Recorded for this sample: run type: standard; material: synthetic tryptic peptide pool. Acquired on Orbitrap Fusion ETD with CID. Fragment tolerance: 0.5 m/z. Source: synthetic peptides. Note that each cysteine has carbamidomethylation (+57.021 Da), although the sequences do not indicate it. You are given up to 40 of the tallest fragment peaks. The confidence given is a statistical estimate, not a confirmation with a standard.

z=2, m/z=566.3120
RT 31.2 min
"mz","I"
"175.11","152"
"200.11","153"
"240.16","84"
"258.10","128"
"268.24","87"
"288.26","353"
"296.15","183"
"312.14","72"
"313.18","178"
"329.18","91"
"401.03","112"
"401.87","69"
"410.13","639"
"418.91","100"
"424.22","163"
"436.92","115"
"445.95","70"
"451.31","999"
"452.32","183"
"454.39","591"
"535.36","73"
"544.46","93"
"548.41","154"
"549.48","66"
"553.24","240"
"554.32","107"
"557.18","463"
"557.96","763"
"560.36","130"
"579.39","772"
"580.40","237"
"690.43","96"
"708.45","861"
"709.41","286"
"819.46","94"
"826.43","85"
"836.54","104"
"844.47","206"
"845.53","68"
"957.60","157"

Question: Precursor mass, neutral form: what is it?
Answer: A neutral mass of 1130.609 Da follows from (m/z − 1.00728) × 2.

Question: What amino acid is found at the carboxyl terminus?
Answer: Arginine, written R.

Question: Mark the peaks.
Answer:
y(3) 451.31
y(5) 708.45
y(4) 579.39
y(7)^2+ 454.39
precursor-H2O^2+ 557.18
y(2) 288.26
y(5) isotope 709.41
b(5) 553.24
y(4) isotope 580.40
b(7) 844.47
y(3) isotope 452.32
b(3) 296.15
b(4) 424.22
b(8) 957.60
y(1) 175.11
b(5) isotope 554.32
y(6) 836.54
y(6)^2+ 418.91
y(5)-H2O 690.43
y(6)-NH3 819.46
a(3) 268.24
b(7)-H2O 826.43
b(5)-H2O 535.36
b(7) isotope 845.53

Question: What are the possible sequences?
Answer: [Gln->pyro-Glu]-QLAQEKYLR, near certain